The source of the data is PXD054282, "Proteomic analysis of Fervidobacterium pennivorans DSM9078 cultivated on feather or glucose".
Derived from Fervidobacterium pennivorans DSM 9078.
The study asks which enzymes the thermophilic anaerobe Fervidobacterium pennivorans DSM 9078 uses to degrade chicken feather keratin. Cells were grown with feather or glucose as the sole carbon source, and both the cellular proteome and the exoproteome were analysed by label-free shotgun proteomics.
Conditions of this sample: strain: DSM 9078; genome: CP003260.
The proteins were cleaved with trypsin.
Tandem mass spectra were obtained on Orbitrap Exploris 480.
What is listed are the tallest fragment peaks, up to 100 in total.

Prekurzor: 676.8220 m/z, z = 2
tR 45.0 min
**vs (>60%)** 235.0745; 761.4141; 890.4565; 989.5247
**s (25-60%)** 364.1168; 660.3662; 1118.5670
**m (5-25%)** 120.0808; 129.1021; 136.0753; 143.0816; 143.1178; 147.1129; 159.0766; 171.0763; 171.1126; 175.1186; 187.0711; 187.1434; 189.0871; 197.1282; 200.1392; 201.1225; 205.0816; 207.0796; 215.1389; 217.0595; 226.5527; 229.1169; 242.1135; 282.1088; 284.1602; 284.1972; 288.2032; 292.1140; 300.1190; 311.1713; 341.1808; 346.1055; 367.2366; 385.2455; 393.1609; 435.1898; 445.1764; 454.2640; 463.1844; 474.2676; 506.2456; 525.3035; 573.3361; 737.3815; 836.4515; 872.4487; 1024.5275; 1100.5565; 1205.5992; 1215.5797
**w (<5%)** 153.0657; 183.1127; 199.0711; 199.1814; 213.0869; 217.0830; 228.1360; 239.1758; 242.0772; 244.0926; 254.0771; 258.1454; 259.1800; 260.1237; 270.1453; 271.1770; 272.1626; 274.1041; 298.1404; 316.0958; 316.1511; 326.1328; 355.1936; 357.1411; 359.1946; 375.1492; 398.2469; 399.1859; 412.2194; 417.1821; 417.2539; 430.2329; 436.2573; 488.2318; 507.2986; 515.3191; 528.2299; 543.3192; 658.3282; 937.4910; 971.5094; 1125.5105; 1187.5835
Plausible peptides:
#1 M(+15.99)SEVETSVGEIR	99%
Error: +0.4 ppm; Matched intensity: 61%; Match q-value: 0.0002; Source protein: Methyl-accepting chemotaxis protein (Ferpe_0367, H9UAG4); Location: 447-458; Organism: Fervidobacterium pennivorans; Neutral mass: 1351.629 Da; Order taken from the database: G9-E10
Peak annotations:
159.08  internal GE-CO
171.08  b2-CH4SO
175.12  y1
187.07  internal GE
189.09  internal TS
199.07  internal SE-H2O
201.12  internal EV-CO
207.08  a2
217.08  internal SE
229.12  internal EV
235.07  b2
271.18  y2-NH3
288.20  y2
298.14  internal SEV-H2O
300.12  b3-CH4SO
316.15  internal SEV
346.11  b3-H2O
364.12  b3
399.19  b4-CH4SO
435.19  a4
445.18  b4-H2O
463.18  b4
474.27  y4
528.23  b5-CH4SO
573.34  y5
660.37  y6
761.41  y7
872.45  y8-H2O
890.46  y8
971.51  y9-H2O
989.52  y9
1100.56  y10-H2O
1118.57  y10
1187.58  y11-H2O
1205.60  y11